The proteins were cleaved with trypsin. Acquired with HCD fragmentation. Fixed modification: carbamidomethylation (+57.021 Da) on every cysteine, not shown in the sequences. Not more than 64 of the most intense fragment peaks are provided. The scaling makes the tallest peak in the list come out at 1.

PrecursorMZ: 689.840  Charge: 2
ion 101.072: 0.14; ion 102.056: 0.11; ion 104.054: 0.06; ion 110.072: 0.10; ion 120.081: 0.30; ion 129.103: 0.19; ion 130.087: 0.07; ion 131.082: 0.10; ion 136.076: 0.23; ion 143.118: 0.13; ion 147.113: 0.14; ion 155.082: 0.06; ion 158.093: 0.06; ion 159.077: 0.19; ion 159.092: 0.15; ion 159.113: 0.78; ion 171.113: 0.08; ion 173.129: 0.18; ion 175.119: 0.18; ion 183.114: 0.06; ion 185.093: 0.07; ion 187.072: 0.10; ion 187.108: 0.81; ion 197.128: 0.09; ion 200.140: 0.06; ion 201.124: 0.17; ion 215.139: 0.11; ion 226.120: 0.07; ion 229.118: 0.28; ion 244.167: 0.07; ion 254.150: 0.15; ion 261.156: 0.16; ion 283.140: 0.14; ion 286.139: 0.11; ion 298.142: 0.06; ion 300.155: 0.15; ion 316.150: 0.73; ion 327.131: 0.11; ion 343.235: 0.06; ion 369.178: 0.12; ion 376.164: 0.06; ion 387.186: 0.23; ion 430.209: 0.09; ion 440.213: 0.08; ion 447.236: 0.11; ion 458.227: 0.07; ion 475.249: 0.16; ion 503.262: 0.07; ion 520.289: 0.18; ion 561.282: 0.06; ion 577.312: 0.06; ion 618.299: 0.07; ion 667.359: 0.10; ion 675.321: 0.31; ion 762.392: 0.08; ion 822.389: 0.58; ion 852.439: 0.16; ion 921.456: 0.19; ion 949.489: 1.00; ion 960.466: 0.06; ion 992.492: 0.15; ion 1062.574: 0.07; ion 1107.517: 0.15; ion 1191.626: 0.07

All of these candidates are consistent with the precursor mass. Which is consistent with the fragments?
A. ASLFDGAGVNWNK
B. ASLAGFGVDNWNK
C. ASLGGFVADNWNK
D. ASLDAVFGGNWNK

Option D.

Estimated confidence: 0.99
Peak labels: F immonium 120.081 | y1-H2O 129.103 | y1-NH3 130.087 | a2 131.082 | y1 147.113 | b2 159.077 | W immonium 159.092 | a3 244.167 | b3-H2O 254.150 | y2 261.156 | internal DAV 286.139 | internal SLD-H2O 298.142 | internal LDA 300.155 | internal SLD 316.150 | b4-H2O 369.178 | internal FGGN 376.164 | b4 387.186 | y3-NH3 430.209 | b5-H2O 440.213 | y3 447.236 | b5 458.227 | y4 561.282 | y5 618.299 | y6 675.321 | y7 822.389 | y8 921.456 | y9 992.492 | y10 1107.517